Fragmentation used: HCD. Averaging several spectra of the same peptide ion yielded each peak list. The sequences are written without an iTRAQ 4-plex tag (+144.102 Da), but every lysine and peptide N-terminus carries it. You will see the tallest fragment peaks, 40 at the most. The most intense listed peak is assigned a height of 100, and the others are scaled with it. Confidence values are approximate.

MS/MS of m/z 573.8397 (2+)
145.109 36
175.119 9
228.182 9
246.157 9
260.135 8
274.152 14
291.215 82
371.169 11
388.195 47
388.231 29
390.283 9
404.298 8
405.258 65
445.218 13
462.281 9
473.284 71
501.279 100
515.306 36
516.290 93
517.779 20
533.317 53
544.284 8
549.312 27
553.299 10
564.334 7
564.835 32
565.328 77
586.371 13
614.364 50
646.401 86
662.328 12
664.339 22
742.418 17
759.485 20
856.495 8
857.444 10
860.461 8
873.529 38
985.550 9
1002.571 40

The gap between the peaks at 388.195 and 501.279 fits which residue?
The difference is 113.084, which corresponds to leucine or isoleucine (L/I), residue mass 113.084.

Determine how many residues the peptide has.
7 residues.

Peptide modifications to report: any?
No modification to report.

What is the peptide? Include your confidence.
ENLIQNK
Reliability: 0.99

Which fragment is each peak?
501.279	b3
516.290	y3-17
646.401	y4
291.215	y1
565.328	p-17^2
473.284	a3
405.258	y2
533.317	y3
614.364	b4
388.195	b2
873.529	y6
515.306	y3-18
145.109	intact tag
564.835	p-18^2
388.231	y2-17
759.485	y5
742.418	b5
274.152	b1
586.371	a4
371.169	b2-17
246.157	a1

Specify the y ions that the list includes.
y1, y2, y3, y4, y5 and y6.